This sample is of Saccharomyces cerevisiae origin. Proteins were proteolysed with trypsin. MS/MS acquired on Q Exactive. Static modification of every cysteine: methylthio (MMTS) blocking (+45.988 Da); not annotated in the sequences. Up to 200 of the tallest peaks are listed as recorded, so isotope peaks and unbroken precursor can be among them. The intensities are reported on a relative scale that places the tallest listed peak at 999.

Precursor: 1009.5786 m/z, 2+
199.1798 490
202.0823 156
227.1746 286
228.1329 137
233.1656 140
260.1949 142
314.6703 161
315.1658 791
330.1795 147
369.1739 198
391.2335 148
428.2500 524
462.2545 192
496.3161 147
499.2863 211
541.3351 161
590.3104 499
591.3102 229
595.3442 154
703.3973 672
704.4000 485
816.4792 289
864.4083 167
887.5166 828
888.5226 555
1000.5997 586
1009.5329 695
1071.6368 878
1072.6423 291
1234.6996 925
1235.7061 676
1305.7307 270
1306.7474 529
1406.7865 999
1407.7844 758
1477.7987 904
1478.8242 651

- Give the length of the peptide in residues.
  19 residues.

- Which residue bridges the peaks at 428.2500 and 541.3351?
  Delta = 113.0851; match: leucine or isoleucine (L/I) (residue mass 113.0841).

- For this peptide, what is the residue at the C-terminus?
  Lysine (K)

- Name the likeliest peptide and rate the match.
  #1 LLSNLATAYAIAIIQSDLK, probability 0.99

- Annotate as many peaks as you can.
  a2 (199.1798) | int(SN) (202.0823) | b2 (227.1746) | int(NL) (228.1329) | y2 (260.1949) | int(LSN) (315.1658) | b4 (428.2500) | y4 (462.2545) | b5 (541.3351) | y5 (590.3104) | y5 M+1 (591.3102) | b6-NH3 (595.3442) | y6 (703.3973) | y6 M+1 (704.4000) | y7 (816.4792) | y8 (887.5166) | y8 M+1 (888.5226) | y9 (1000.5997) | y10 (1071.6368) | y10 M+1 (1072.6423) | y11 (1234.6996) | y11 M+1 (1235.7061) | y12 (1305.7307) | y13 (1406.7865) | y13 M+1 (1407.7844)

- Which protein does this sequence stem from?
  Orotate phosphoribosyltransferase 1 (URA5, P13298), residues 49 to 67.